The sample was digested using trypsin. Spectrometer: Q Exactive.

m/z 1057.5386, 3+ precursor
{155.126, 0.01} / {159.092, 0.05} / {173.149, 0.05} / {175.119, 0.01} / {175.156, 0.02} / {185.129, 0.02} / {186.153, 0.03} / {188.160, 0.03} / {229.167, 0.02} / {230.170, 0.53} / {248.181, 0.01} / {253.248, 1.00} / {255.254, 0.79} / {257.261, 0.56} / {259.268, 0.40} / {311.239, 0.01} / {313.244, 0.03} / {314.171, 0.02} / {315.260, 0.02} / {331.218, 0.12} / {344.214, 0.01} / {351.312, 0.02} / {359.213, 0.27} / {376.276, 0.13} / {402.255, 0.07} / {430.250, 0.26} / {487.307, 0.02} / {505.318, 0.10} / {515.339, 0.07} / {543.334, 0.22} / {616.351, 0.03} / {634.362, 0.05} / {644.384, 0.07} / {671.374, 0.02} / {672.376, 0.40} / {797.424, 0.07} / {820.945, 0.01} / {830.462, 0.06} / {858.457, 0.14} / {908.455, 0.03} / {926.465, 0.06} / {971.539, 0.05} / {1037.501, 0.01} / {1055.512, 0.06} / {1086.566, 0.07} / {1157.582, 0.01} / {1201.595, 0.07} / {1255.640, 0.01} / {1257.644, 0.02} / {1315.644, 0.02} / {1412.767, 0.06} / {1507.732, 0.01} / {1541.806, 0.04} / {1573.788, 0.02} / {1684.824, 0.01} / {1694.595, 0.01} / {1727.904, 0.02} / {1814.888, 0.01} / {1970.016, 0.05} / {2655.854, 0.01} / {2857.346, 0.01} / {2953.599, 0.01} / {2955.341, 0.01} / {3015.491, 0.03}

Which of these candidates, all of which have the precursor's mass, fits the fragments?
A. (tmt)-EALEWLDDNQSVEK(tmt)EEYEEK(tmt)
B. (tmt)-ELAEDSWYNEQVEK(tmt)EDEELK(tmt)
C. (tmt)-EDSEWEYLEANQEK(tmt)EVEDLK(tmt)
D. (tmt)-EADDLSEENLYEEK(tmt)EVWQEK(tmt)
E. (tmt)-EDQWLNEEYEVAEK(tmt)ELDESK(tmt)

Option A: (tmt)-EALEWLDDNQSVEK(tmt)EEYEEK(tmt). b and y ions matched to peaks: 20 for A, 4 for B, 2 for C, 4 for D and 2 for E.

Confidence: almost certain, 99%
Interpreted peaks: 230.170 is tag ion, 672.376 is b4, 359.213 is b1, 430.250 is b2, 543.334 is b3, 858.457 is b5, 376.276 is y1, 331.218 is a1, 505.318 is y2, 402.255 is a2, 797.424 is y4, 1086.566 is b7, 515.339 is a3, 644.384 is a4, 1201.595 is b8, 830.462 is a5, 1412.767 is y7, 1055.512 is y6, 926.465 is y5, 1970.016 is y12, 971.539 is b6, 634.362 is y3, 159.092 is imm. W, 1541.806 is y8, 908.455 is y5-H2O, 616.351 is y3-H2O, 487.307 is y2-H2O, 1727.904 is y10, 1315.644 is b9, 314.171 is internal-ALE, 1037.501 is y6-H2O, 820.945 is y9++